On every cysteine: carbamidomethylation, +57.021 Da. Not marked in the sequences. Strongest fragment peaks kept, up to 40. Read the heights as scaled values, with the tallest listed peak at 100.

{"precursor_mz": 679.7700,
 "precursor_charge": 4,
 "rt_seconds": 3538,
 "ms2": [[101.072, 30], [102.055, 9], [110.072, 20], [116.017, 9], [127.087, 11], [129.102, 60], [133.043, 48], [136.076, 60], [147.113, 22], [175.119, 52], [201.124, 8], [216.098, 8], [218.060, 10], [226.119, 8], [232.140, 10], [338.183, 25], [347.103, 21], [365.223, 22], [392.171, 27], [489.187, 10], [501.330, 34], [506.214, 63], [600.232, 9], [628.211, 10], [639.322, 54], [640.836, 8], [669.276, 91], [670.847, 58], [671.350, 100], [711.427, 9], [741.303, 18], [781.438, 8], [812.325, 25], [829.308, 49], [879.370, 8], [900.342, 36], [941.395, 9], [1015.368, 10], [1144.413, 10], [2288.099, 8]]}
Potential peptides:
  CGESGHLAKDCDLQEDACYNCGR isolated at M+1, 70%
  CGESGHLAKDCDLQ[Deamidated]EDACYNCGR, 15%
Organism: Homo sapiens | Measured neutral mass: 2715.051 Da (M+1 peak)
Assigned peaks (first sequence): [(175.119, "y1+"), (232.140, "y2+"), (392.171, "y3+"), (506.214, "y4+"), (669.276, "y5+"), (829.308, "y6+"), (900.342, "y7+"), (1015.368, "y8+"), (1144.413, "y9+"), (218.060, "b2+"), (347.103, "b3+"), (628.211, "b6+"), (741.303, "b7+"), (812.325, "b8+"), (489.187, "y4-NH3+"), (133.043, "a1+"), (101.072, "immonium Q"), (102.055, "immonium E"), (110.072, "immonium H"), (136.076, "immonium Y")]

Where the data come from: Biological source: Homo sapiens. Sample conditions: material: peripheral blood mononuclear cells; treatment: untreated control; extract: nuclear proteins; method: Q Exactive LC-MS/MS. Proteins were subjected to digestion with trypsin. The fragments were produced by HCD.